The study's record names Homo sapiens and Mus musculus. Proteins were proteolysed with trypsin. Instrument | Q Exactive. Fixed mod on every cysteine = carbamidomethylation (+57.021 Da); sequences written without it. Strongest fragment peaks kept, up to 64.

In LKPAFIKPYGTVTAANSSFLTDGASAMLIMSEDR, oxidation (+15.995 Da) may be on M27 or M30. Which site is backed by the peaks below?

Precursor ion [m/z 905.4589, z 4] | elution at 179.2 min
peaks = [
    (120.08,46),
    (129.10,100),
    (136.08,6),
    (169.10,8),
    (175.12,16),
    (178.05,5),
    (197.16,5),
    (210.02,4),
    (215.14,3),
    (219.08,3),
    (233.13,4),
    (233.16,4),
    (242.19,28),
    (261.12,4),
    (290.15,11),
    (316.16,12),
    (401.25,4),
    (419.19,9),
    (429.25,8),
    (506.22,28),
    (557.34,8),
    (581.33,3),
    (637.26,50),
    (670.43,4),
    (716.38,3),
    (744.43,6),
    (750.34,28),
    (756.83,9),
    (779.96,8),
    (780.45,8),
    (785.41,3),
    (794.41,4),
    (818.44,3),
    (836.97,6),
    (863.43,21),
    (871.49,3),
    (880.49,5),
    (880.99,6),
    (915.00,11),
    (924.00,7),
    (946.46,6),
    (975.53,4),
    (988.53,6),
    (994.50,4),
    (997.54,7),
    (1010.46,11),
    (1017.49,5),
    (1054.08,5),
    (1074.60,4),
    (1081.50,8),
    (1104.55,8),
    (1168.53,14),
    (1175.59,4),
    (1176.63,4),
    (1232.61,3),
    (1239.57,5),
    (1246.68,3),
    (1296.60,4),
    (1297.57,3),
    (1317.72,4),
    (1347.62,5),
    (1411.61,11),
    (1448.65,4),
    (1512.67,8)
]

The modification is on M27: LKPAFIKPYGTVTAANSSFLTDGASAM(ox)LIMSEDR. Judged by y_5 at 637.26, y_6 at 750.34 and y_7 at 863.43, the fit is to M27 and not to M30.

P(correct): 98%
Annotated peaks: y_1 at 175.12 | y_2 at 290.15 | y_3 at 419.19 | y_4 at 506.22 | y_5 at 637.26 | y_6 at 750.34 | y_7 at 863.43 | y_8 at 1010.46 | y_9 at 1081.50 | y_10 at 1168.53 | y_11 at 1239.57 | y_12 at 1296.60 | y_13 at 1411.61 | y_14 at 1512.67 | y_14++ at 756.83 | b_2 at 242.19 | b_5 at 557.34 | b_6 at 670.43 | b_14++ at 744.43 | b_15++ at 779.96 | b_16++ at 836.97 | b_17++ at 880.49 | b_18++ at 924.00 | b_19++ at 997.54 | b_20++ at 1054.08 | y_8-CH4SO at 946.46 | y_9-CH4SO at 1017.49 | y_13-CH4SO at 1347.62 | b_17-H2O++ at 871.49 | b_18-H2O++ at 915.00 | b_19-H2O++ at 988.53 | int PA at 169.10 | int LT at 215.14 | int AM(ox) at 219.08 | int PY-CO at 233.13 | int PY at 261.12 | int PAF at 316.16 | int PAFI at 429.25 | immonium F at 120.08 | immonium Y at 136.08 | b_15++ isotope at 780.45 | b_17++ isotope at 880.99